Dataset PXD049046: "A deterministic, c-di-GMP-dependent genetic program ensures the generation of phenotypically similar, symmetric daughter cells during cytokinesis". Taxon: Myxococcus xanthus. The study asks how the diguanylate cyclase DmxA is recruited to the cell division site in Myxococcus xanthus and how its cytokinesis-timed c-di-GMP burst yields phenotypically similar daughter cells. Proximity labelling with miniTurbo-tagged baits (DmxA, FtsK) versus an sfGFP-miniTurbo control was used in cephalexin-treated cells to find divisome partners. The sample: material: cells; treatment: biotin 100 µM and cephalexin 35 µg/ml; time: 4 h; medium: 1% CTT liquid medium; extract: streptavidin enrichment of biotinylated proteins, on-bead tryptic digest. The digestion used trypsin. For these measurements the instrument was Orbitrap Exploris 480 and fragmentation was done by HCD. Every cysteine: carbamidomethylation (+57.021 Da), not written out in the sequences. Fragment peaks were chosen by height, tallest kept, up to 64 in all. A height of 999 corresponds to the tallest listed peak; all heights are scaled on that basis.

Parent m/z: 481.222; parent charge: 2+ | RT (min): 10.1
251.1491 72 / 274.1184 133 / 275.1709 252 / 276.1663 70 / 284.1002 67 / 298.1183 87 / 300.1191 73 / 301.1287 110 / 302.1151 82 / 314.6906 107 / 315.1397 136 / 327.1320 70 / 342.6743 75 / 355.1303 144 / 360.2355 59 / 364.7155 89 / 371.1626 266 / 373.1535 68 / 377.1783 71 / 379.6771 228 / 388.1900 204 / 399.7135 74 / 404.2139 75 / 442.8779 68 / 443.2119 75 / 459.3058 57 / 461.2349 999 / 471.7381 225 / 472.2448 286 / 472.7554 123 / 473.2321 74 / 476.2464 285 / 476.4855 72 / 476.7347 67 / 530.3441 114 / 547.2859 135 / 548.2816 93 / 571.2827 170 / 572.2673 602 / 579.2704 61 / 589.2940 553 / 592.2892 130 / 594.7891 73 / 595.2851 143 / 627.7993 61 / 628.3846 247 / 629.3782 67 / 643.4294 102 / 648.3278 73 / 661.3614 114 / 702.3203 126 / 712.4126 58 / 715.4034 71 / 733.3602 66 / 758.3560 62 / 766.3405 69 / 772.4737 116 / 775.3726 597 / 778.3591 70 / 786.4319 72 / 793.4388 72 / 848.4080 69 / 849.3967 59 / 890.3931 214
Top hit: ADWQGEGAK
Confidence: 99%
Lower-ranked matches: none
Chemical formula: C41H60N12O15
Calculated mass: 960.4301 Da
Share of listed intensity explained: 44%
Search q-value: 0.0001
Neutral mass: 960.429 Da
Order not shown by the fragments: G7-K9
Fragment ions: 275.1709 y3, 404.2139 y4, 461.2349 y5, 589.2940 y6, 775.3726 y7, 388.1900 y7²⁺, 890.3931 y8, 373.1535 b3, 571.2827 y6-H2O, 572.2673 y6-NH3, 379.6771 y7-NH3²⁺, 274.1184 internal DW-CO, 302.1151 internal DW